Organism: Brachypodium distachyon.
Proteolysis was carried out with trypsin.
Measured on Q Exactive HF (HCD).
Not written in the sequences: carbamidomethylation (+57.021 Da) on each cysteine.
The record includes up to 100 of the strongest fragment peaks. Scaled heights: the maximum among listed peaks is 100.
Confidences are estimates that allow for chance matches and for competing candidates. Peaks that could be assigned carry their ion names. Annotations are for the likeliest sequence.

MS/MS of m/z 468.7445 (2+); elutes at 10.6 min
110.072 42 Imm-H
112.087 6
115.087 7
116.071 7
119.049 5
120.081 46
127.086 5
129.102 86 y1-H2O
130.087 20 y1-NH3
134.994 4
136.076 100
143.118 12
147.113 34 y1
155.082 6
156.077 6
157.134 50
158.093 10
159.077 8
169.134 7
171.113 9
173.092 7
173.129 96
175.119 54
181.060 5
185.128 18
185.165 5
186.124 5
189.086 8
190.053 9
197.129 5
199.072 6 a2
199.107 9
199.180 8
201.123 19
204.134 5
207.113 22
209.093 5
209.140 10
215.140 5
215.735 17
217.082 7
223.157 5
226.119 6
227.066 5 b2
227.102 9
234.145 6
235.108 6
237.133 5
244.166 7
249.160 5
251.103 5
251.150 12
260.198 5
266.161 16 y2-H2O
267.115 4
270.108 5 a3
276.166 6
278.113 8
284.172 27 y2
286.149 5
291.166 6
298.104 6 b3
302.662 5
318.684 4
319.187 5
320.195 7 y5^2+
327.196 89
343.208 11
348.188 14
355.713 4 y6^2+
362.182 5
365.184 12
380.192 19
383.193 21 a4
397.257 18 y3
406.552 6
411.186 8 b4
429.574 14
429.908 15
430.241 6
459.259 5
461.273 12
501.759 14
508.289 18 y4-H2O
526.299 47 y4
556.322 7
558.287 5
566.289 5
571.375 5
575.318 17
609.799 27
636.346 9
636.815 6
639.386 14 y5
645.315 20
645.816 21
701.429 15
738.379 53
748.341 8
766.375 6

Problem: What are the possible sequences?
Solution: [Gln->pyro-Glu]-QDAIELHK
Confidence: confident, 99%

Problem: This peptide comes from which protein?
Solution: Annexin (LOC100825553, I1IPX7), residues 15 to 22.

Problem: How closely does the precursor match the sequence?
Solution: The theoretical value, m/z 468.7429, yields a relative error of +3.4 ppm.